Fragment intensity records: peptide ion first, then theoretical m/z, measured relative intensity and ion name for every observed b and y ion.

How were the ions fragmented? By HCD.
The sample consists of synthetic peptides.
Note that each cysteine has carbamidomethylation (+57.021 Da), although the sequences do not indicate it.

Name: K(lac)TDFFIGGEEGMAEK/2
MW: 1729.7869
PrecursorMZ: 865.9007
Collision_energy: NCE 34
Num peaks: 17
147.113 22 y1
276.155 14 y2
302.171 41 b2
347.193 32 y3
417.198 73 b3
478.233 14 y4
535.254 36 y5
564.266 14 b4
664.297 23 y6
711.335 5 b5
793.340 5 y7
850.361 22 y8
907.383 100 y9
1020.467 53 y10
1167.535 33 y11
1314.604 11 y12
1429.630 17 y13

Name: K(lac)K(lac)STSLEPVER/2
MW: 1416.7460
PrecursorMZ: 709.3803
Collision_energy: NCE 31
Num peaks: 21
175.119 21 y1
304.162 6 y2
315.166 3 y5++
401.239 35 b2
403.230 2 y3
465.748 1 y8++
488.271 16 b3
500.283 43 y4
589.319 1 b4
609.322 1 y10++
629.325 12 y5
676.351 1 b5
742.409 8 y6
789.435 1 b6
829.441 18 y7
918.478 2 b7
930.489 27 y8
1015.531 1 b8
1017.521 100 y9
1217.637 14 y10
1243.642 1 b10

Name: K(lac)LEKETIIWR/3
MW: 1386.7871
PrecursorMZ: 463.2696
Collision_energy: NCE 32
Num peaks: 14
175.119 48 y1
237.645 6 y3++
314.207 43 b2
350.697 11 b5++
361.198 38 y2
401.221 5 b6++
443.250 9 b3
474.282 100 y3
571.345 28 b4
587.366 15 y4
688.414 6 y5
700.388 13 b5
801.435 25 b6
914.519 1 b7

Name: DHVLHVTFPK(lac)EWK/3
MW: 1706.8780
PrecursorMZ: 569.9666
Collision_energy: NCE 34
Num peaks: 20
147.113 40 y1
253.093 57 b2
301.656 43 b5++
333.192 17 y2
351.190 7 b6++
352.162 46 b3
380.205 22 y5++
401.714 26 b7++
462.235 9 y3
465.246 45 b4
475.248 5 b8++
602.305 46 b5
662.351 8 y4
701.373 14 b6
759.404 100 y5
802.421 9 b7
906.472 30 y6
949.489 7 b8
1007.520 35 y7
1106.588 9 y8